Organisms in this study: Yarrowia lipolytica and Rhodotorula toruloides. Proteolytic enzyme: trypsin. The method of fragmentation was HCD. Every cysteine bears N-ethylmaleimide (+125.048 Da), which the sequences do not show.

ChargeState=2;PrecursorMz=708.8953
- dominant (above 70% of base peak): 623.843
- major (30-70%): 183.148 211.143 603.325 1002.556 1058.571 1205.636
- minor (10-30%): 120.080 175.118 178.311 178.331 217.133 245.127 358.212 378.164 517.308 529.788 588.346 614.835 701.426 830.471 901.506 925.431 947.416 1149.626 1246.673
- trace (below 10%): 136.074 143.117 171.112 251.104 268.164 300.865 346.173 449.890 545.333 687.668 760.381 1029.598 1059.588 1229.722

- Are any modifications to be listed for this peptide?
  No modifications to list.

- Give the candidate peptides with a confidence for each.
  1. GLPFTAELATLQR (prob. 0.99)

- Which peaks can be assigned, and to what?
  623.843 [y11(2+)], 1002.556 [y9], 183.148 [internal LP-CO], 211.143 [internal LP], 901.506 [y8], 614.835 [y11-H2O(2+)], 217.133 [internal PF-CO], 701.426 [y6], 588.346 [y5], 358.212 [internal LPF], 830.471 [y7], 517.308 [y4], 1149.626 [y10], 1246.673 [y11], 245.127 [internal PF], 175.118 [y1], 120.080 [imm F], 346.173 [internal PFT], 171.112 [b2], 268.164 [b3], 143.117 [a2]